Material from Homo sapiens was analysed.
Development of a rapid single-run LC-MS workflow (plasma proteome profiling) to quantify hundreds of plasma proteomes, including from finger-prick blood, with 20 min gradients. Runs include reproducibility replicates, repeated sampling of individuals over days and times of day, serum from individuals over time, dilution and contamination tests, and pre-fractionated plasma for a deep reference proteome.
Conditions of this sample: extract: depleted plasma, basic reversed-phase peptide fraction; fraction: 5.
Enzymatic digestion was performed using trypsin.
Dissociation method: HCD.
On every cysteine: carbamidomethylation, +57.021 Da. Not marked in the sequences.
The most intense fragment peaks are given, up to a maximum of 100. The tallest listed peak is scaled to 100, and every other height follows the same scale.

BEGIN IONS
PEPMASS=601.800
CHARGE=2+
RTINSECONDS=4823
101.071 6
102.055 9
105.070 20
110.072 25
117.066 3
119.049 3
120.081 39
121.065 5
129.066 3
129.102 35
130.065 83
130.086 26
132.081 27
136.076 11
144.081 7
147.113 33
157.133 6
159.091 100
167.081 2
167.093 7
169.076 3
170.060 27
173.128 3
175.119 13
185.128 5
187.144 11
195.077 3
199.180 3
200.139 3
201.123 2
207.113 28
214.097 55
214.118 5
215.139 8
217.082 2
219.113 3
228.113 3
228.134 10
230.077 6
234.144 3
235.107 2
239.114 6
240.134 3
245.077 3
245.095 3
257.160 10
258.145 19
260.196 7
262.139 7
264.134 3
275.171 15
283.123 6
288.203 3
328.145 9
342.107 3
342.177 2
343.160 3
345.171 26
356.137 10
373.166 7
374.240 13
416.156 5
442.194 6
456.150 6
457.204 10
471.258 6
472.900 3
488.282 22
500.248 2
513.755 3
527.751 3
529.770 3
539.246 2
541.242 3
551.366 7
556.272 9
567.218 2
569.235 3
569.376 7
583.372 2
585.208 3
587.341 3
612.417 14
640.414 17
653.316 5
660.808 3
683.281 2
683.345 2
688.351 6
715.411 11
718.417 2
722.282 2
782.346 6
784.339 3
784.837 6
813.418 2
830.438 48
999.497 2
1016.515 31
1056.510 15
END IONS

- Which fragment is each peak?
  y1 +K (147.113), y2 +Q (275.171), y3 +V (374.240), y4 +N (488.282), y6 +NI (715.411), y7 +D (830.438), y8 +W (1016.515), b2 +WW (373.166), y1-H2O (129.102), y1-NH3 (130.086), y2-H2O (257.160), y2-NH3 (258.145), y4-NH3 (471.258), y7-NH3 (813.418), y8-NH3 (999.497), y8-NH3++ (500.248), b4-NH3 (585.208), a2 (345.171), internal NIN (342.177), internal DNI (343.160), internal WDN (416.156), internal DNIN (457.204), immonium Q (101.071), immonium W (159.091)

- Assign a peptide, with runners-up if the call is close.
  WWDNINVQK - firm, 99%